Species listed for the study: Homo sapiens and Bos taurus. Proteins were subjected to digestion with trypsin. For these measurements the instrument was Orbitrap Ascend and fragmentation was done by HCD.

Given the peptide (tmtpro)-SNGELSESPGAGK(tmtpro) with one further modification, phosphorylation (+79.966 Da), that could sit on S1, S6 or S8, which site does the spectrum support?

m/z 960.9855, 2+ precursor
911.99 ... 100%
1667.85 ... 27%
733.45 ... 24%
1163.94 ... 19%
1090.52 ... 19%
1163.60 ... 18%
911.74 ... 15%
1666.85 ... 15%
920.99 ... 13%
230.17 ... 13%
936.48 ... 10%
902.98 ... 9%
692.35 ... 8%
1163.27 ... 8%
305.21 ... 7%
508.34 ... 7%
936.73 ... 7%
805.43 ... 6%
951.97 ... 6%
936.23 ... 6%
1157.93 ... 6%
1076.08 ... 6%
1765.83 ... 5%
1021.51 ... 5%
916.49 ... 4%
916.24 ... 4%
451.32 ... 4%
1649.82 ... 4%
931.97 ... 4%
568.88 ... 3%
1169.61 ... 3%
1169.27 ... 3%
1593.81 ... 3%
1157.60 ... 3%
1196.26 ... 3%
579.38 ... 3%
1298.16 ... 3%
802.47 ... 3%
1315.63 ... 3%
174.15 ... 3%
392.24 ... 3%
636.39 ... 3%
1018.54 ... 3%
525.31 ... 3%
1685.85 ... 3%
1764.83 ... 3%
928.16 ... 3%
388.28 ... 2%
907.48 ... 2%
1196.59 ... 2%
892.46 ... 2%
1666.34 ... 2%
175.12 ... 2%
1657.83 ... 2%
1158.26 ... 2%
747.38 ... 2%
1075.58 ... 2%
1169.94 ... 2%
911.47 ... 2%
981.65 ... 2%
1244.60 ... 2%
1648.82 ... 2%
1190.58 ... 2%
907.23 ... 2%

Supporting ion data: b6 at 892.46 and b7 at 1021.51. Fit: S8, not S6. Checked against b4 at 692.35, b5 at 805.43 and b7 at 1021.51: S8 fits, no fit for S1. (tmtpro)-SNGELSES(ph)PGAGK(tmtpro), with S8 as the site.

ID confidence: fairly high
Interpreted peaks: 911.99: parent-H3PO4²⁺; 733.45: y5; 1090.52: b8-H3PO4; 692.35: b4; 305.21: cleaved tag; 508.34: y2; 805.43: b5; 951.97: parent-H2O²⁺; 1021.51: b7; 451.32: y1; 579.38: y3; 802.47: y6-H3PO4; 1315.63: b11-H3PO4; 392.24: b1; 636.39: y4; 1018.54: y8-H3PO4; 892.46: b6; 1244.60: b10-H3PO4